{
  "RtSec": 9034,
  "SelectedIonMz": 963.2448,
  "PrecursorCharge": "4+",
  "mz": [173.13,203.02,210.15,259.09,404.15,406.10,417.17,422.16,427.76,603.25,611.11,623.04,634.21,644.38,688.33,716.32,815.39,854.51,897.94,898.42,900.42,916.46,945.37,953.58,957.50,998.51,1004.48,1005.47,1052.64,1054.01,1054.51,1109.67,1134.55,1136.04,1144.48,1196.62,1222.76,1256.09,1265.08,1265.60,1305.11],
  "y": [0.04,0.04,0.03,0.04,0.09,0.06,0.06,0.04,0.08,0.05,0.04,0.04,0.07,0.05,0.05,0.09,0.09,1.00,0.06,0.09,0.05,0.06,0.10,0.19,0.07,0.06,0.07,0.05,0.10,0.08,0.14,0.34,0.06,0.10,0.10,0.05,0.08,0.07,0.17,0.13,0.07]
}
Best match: TGEEWLVTVQDTEAHVPDVYEEVLGVVPITTLGPR selected as M+1
P(correct): 85%
Not ruled out: TGEEWLVTVQ[Deamidated]DTEAHVPDVYEEVLGVVPITTLGPR [5%]
Bonds covered: 14 of 34 | Source protein: Major vault protein (Mvp, Q9EQK5) | Species: Mus musculus
Fragment matches (first sequence):
internal-EE 259.09
internal-YEE-H2O 404.15
b4 417.17
internal-YEE 422.16
y8++ 427.76
b5 603.25
y6 644.38
a6 688.33
b6 716.32
b7 815.39
y8 854.51
b16++ 898.42
b8 916.46
y9 953.58
b18++ 1004.48
y10 1052.64
b19++ 1054.01
b19++ 13C 1054.51
y11 1109.67
y12 1222.76
b22-NH3++ 1256.09
b23-H2O++ 1305.11

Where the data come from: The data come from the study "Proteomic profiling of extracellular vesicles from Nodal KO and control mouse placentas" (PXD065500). The sample was obtained from Mus musculus. Conditions of this sample: material: placental extracellular vesicles; time: embryonic day 10.5; extract: size exclusion chromatography EVs, gel band. Digested with trypsin. Data were collected on Orbitrap Fusion.